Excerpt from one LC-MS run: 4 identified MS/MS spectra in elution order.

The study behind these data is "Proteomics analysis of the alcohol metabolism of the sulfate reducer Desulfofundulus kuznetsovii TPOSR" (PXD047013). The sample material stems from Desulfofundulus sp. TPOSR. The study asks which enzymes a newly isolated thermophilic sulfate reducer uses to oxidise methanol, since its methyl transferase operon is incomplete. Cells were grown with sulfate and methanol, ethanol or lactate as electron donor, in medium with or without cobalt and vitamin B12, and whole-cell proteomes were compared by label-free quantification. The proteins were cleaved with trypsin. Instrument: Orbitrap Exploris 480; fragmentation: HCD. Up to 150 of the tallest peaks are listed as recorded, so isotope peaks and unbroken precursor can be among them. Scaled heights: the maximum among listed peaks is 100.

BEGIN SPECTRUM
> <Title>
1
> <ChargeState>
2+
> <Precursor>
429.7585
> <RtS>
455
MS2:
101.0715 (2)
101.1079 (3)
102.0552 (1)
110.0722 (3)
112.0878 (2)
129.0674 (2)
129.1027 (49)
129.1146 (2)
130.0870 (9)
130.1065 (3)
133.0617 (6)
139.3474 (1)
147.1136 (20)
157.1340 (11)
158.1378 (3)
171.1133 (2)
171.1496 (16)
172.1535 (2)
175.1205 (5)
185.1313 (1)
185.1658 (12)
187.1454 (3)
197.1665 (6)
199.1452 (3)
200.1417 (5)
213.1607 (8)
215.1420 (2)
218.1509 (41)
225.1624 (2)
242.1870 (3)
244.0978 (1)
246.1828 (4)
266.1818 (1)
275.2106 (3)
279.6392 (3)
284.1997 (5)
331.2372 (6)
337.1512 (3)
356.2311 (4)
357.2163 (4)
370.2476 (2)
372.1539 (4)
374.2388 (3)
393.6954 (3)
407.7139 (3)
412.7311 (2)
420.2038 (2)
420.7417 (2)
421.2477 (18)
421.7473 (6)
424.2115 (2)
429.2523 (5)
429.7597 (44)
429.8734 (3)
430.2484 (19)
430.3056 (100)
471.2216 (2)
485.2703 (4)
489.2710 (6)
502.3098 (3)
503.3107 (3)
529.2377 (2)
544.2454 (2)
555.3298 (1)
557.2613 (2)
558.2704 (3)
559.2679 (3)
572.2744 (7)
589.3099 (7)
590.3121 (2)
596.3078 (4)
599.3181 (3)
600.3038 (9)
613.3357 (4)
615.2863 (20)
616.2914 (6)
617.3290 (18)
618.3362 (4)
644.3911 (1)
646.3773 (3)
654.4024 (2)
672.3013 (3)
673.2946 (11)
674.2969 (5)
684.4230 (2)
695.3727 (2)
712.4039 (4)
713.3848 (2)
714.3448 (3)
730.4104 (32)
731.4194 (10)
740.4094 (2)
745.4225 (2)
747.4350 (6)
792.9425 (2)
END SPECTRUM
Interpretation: KLQDQVK (99%)
Labelled peaks:
- y1-H2O, 129.10
- precursor^2, 429.76
- y6, 730.41
- y1, 147.11
- y5, 617.33
- precursor-NH3^2, 421.25
- y6 M+1, 731.42
- y5-NH3, 600.30
- y1-NH3, 130.09
- precursor-NH3^2 M+1, 421.75
- y4, 489.27
- b6, 712.40
- y3-NH3, 357.22
- b4, 485.27
- b5-NH3, 596.31
- internal QDQ, 372.15
- y5 M+1, 618.34
- y2, 246.18
- b5, 613.34
- y3-H2O, 356.23
- y5-H2O, 599.32
- a1, 101.11
- y3, 374.24
- y1-H2O M+1, 130.11
- b2, 242.19
- y6-NH3, 713.38
- internal QDQV, 471.22
- b6-NH3, 695.37
- imm. Q, 101.07
- b2-NH3, 225.16
- b3, 370.25

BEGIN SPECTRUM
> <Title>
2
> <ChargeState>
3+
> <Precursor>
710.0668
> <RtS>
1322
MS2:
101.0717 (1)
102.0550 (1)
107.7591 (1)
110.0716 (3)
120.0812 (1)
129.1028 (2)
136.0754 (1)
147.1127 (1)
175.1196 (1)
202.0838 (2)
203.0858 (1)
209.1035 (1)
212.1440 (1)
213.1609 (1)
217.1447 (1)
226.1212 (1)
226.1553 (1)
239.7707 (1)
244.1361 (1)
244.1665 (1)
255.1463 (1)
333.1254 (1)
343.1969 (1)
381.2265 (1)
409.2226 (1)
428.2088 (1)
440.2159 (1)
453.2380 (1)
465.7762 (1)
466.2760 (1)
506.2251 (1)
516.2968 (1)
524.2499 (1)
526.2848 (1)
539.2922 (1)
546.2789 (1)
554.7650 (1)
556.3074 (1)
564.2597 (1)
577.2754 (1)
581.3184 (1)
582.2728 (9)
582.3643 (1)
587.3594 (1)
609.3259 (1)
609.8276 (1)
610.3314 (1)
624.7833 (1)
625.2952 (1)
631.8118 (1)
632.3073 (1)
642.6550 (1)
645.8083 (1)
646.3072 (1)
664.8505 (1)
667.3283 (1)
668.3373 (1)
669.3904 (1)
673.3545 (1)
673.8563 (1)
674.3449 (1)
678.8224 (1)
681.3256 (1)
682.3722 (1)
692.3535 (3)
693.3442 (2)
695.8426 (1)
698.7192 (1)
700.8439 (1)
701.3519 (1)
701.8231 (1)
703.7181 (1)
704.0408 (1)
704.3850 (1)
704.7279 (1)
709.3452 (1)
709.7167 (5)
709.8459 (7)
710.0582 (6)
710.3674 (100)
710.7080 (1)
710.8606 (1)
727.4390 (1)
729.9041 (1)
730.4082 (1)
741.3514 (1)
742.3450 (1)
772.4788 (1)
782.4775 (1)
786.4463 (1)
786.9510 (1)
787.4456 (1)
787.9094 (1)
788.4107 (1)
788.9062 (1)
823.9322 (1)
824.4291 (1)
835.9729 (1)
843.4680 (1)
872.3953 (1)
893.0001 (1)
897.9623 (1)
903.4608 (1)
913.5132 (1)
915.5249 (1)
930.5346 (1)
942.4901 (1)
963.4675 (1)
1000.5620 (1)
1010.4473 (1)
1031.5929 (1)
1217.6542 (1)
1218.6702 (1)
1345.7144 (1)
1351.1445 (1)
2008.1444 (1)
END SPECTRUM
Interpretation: KDVNVLIQGETGTGKEVLAR with an M+1 precursor (99%)
Labelled peaks:
- y15^2 M+1, 786.95
- y15^2, 786.45
- b7, 782.48
- y13^2, 673.35
- y12, 1217.65
- b5, 556.31
- y13^2 M+1, 673.86
- y9, 930.53
- precursor-H2O^3, 703.72
- y13-NH3^2, 664.85
- b6, 669.39
- y10, 1031.59
- y14^2 M+1, 730.41
- y10^2, 516.30
- y1, 175.12
- y14^2, 729.90
- y9-NH3, 913.51
- y17^2, 893.00
- y5, 587.36
- y16^2, 835.97
- imm. Q, 101.07
- y13, 1345.71
- y15^2 M+2, 787.45
- y12^2 M+1, 609.83
- b4-NH3, 440.22
- y7, 772.48
- y12^2, 609.33
- b2-H2O, 226.12
- b3, 343.20
- y9^2, 465.78
- imm. E, 102.06
- y12^2 M+2, 610.33
- b5-NH3, 539.29
- y9^2 M+1, 466.28

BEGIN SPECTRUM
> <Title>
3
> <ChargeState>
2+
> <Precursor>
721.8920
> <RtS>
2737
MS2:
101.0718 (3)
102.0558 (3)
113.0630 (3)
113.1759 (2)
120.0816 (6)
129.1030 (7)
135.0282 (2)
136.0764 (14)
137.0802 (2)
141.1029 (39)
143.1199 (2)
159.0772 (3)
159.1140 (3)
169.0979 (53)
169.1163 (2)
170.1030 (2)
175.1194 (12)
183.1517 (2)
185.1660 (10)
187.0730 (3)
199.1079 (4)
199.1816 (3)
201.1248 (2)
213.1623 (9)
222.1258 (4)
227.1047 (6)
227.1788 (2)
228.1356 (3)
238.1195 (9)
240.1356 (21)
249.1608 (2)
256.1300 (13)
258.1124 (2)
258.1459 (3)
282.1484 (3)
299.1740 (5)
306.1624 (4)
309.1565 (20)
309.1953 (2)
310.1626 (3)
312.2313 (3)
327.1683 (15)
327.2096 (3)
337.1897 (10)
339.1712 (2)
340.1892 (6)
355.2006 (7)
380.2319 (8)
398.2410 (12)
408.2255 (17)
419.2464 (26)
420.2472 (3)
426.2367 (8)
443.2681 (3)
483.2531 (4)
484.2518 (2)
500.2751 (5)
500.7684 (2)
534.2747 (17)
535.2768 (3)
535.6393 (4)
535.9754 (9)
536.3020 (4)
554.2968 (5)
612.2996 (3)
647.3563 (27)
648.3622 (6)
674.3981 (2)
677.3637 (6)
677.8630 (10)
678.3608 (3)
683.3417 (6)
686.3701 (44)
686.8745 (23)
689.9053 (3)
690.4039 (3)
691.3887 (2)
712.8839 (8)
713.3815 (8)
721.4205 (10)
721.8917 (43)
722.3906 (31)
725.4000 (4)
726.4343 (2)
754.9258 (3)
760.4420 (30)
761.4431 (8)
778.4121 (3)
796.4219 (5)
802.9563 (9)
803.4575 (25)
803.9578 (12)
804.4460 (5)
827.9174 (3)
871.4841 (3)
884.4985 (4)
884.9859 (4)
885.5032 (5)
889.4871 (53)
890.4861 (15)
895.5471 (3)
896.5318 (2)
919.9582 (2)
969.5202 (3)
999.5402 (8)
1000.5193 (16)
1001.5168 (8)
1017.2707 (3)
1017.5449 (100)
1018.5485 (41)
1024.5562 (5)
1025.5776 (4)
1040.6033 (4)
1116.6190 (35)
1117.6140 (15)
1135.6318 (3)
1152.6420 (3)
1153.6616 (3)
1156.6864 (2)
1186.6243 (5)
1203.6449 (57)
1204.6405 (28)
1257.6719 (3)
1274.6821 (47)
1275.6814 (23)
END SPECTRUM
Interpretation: APASVQEIIDLMR (99%)
Labelled peaks:
- y8, 1017.54
- y10, 1203.64
- y7, 889.49
- b2, 169.10
- y11, 1274.68
- y12^2, 686.37
- precursor^2, 721.89
- y8 M+1, 1018.55
- a2, 141.10
- y9, 1116.62
- precursor^2 M+1, 722.39
- y6, 760.44
- y10 M+1, 1204.64
- y5, 647.36
- y3, 419.25
- y11 M+1, 1275.68
- y12^2 M+1, 686.87
- b3, 240.14
- b4-H2O, 309.16
- y4, 534.27
- b5-H2O, 408.23
- y8-NH3, 1000.52
- b4, 327.17
- y9 M+1, 1117.61
- y7 M+1, 890.49
- internal PAS, 256.13
- y1, 175.12
- a5, 398.24
- y12-NH3^2, 677.86
- internal PAS-H2O, 238.12
- precursor-NH3^2, 713.38
- y6 M+1, 761.44
- b5, 426.24
- y8-H2O, 999.54
- y8-NH3 M+1, 1001.52
- precursor-H2O^2, 712.88
- internal PASV, 355.20
- y12-H2O^2, 677.36
- b7, 683.34
- y5 M+1, 648.36
- y8-H2O^2, 500.28
- a4, 299.17
- b6, 554.30
- y10-NH3, 1186.62
- b8, 796.42
- y2, 306.16
- b3-H2O, 222.13
- internal PASVQE, 612.30
- b8-H2O, 778.41
- internal II-CO, 199.18
- internal ASV, 258.15
- imm. E, 102.06
- y12-NH3^2 M+1, 678.36
- internal VQ, 228.14
- imm. Q, 101.07
- y4 M+1, 535.28
- internal AS, 159.08
- b4-H2O M+1, 310.16
- y3 M+1, 420.25
- y7-H2O, 871.48
- internal II, 227.18
- y8-NH3^2, 500.77
- b2 M+1, 170.10

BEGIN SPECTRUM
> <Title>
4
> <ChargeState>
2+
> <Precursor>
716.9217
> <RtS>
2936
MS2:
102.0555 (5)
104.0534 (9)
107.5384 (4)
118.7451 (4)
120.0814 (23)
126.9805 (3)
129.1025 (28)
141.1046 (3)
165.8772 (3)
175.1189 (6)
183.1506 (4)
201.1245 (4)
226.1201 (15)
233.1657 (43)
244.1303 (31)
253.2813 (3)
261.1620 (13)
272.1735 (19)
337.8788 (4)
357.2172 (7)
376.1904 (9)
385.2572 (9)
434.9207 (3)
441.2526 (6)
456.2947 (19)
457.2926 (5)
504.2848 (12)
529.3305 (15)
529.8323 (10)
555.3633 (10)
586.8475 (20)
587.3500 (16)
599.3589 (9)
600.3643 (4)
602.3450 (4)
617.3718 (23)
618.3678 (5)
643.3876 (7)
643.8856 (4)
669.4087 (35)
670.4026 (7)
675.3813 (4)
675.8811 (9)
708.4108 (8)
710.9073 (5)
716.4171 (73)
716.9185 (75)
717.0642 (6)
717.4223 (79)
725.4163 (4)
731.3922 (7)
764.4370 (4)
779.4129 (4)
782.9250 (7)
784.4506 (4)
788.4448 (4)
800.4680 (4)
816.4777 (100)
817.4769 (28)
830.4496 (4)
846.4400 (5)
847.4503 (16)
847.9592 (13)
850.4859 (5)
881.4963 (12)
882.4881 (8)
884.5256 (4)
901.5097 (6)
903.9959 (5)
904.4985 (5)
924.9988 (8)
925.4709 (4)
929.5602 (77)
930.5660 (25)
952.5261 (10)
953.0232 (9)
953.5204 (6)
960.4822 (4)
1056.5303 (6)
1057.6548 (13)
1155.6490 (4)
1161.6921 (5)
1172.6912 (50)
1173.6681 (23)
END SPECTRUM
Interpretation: FIDKLFNVALPR (99%)
Labelled peaks:
- y7, 816.48
- precursor^2 M+1, 717.42
- y8, 929.56
- precursor^2, 716.92
- y10, 1172.69
- a2, 233.17
- y6, 669.41
- internal DK, 244.13
- y7 M+1, 817.48
- y8 M+1, 930.57
- imm. F, 120.08
- b5, 617.37
- y10^2, 586.85
- y2, 272.17
- y4, 456.29
- y10^2 M+1, 587.35
- y9^2, 529.33
- y9, 1057.65
- b2, 261.16
- b4, 504.28
- y9^2 M+1, 529.83
- y5, 555.36
- y3, 385.26
- b3, 376.19
- b5-H2O, 599.36
- precursor-NH3^2, 708.41
- internal IDK, 357.22
- y11^2, 643.39
- y1, 175.12
- y10-NH3, 1155.65
- y11^2 M+1, 643.89
- b6, 764.44
- b5-H2O M+1, 600.36